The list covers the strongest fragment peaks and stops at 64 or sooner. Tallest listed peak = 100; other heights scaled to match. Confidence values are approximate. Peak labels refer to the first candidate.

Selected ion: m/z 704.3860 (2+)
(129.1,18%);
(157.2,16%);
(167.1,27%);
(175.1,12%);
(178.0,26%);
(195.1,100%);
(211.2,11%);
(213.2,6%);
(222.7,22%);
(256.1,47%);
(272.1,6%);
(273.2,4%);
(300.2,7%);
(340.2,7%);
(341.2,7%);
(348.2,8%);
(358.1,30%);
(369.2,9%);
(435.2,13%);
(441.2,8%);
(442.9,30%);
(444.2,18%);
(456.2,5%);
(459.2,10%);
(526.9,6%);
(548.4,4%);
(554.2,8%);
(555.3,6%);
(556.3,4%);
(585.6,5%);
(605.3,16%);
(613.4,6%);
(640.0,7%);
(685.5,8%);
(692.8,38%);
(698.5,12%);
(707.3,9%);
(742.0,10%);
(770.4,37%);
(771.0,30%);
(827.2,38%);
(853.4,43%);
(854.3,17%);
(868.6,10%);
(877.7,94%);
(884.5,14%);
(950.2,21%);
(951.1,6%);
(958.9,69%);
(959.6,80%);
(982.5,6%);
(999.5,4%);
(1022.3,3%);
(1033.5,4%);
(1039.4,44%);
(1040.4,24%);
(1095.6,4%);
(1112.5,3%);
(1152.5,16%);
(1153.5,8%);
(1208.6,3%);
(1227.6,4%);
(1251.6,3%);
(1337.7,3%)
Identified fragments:
  348.2 y4
  435.2 y5 +S
  548.4 y6 +L
  605.3 y7 +G
  853.4 y9 +FT
  1039.4 y10 +W
  1152.5 y11 +L
  1251.6 y12 +V
  157.2 b2 +GV
  256.1 b3 +V
  369.2 b4 +L
  555.3 b5 +W
  1022.3 y10-NH3
  341.2 a4
  129.1 a2 or y1-H2O
  854.3 y9+i
  1040.4 y10+i
  1153.5 y11+i
Call: GVVLWFTGLSGSGK, firm
Modified residues: none
Precursor error: +1.2 ppm
Cleavages seen: 8 of 13
Measured neutral mass: 1406.757 Da
Order not shown by the fragments: G1-V2, F6-T7, G11-K14

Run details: Protease for the digest: trypsin. The instrument was Orbitrap Fusion, and the fragmentation method was HCD. Fragments were measured at unit resolution, so match them within 0.5 m/z.